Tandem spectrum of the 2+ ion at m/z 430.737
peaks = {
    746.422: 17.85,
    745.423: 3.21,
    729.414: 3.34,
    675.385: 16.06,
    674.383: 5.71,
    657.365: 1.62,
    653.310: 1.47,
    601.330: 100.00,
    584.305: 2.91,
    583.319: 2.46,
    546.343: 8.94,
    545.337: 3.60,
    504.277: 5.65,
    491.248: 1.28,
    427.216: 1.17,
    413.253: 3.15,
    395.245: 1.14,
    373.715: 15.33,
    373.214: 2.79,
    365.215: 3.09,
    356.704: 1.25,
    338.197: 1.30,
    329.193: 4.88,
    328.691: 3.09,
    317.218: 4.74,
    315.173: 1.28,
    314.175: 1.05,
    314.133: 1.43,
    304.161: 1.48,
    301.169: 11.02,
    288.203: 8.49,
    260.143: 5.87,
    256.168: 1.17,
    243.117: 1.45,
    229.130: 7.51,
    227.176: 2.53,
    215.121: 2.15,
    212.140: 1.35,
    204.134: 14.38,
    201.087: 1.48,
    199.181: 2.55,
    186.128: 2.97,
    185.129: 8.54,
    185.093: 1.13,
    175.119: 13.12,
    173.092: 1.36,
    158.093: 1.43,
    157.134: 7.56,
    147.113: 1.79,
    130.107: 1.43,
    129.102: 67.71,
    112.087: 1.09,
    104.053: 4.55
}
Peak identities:
immonium M 104.05
immonium R-NH3 112.09
y1-NH3 158.09
y1 175.12
int(PS) 185.09
b2-NH3 243.12
b2 260.14
y2 288.20
y5++ 301.17
int(PSE) 314.13
y6-NH3++ 356.70
y6++ 365.22
int(PSEI) 427.22
y4 504.28
y5-H2O 583.32
y5-NH3 584.31
y5 601.33
ID: MKPSEIR - very high
Modifications: none
Formula: C36H65N11O11S
Intensity explained: 42%
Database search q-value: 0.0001
Neutral mass: 859.459 Da

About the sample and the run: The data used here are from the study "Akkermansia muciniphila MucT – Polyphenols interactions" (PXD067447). Sample species: Akkermansia muciniphila ATCC BAA-835. Experimental condition: strain: MucT (ATCC BAA-835); material: cells; medium: basal medium; treatment: vehicle control; time: 21 h. The enzyme used for digestion was trypsin. Instrument = Orbitrap Exploris 480; fragmentation = HCD.